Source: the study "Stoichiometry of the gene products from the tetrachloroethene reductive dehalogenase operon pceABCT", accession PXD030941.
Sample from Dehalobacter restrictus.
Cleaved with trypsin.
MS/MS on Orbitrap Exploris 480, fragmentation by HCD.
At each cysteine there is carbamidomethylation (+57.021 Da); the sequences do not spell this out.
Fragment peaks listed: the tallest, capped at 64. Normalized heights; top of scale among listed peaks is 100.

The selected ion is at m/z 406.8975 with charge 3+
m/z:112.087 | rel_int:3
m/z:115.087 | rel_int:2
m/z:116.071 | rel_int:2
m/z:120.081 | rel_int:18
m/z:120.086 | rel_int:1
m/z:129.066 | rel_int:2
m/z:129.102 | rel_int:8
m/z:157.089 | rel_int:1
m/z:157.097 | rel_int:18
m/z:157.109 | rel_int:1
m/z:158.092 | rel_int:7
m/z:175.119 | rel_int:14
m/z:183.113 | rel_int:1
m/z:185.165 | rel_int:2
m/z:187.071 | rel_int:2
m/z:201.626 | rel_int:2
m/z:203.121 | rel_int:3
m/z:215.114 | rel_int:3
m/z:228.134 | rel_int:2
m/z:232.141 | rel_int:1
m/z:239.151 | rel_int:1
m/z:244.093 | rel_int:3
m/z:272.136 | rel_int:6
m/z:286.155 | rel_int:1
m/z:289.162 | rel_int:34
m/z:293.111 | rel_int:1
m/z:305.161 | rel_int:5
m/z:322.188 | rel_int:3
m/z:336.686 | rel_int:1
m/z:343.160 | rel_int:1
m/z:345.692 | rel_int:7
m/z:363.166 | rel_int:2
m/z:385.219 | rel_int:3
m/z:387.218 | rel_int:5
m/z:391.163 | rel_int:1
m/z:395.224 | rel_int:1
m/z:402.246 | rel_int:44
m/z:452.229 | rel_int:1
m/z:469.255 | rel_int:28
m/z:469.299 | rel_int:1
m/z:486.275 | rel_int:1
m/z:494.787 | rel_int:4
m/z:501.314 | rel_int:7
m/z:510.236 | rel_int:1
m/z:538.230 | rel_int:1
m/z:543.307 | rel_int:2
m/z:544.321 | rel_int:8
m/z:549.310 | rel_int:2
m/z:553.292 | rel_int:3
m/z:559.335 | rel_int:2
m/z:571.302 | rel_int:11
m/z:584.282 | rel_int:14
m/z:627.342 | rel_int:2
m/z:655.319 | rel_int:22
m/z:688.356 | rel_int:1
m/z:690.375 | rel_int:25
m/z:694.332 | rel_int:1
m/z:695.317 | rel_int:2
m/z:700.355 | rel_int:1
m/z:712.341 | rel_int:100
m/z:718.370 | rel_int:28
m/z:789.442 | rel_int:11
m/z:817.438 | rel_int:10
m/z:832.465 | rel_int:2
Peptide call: MVRPSFVLGGR - firm
Molecular formula: C54H91N17O13S | Theoretical neutral mass: 1217.6703 Da | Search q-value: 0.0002 | From protein: Carbamoyl-phosphate synthase large subunit (carB, A0A857DFD0) | Location: 705-715
Assignments:
- y1, 175.119
- y2, 232.141
- y3, 289.162
- y4, 402.246
- y4 2+, 201.626
- y5, 501.314
- y8, 832.465
- y9 2+, 494.787
- y10 2+, 544.321
- b3, 387.218
- b5, 571.302
- b5 2+, 286.155
- b6, 718.370
- b7, 817.438
- y1-H2O, 157.109
- y1-NH3, 158.092
- y2-NH3, 215.114
- y3-NH3, 272.136
- y4-NH3, 385.219
- y9-NH3 2+, 486.275
- b5-H2O, 553.292
- b6-H2O, 700.355
- a2, 203.121
- a5, 543.307
- a6, 690.375
- a7, 789.442
- int LGG, 228.134
- R-NH3 immonium, 112.087
- F immonium, 120.081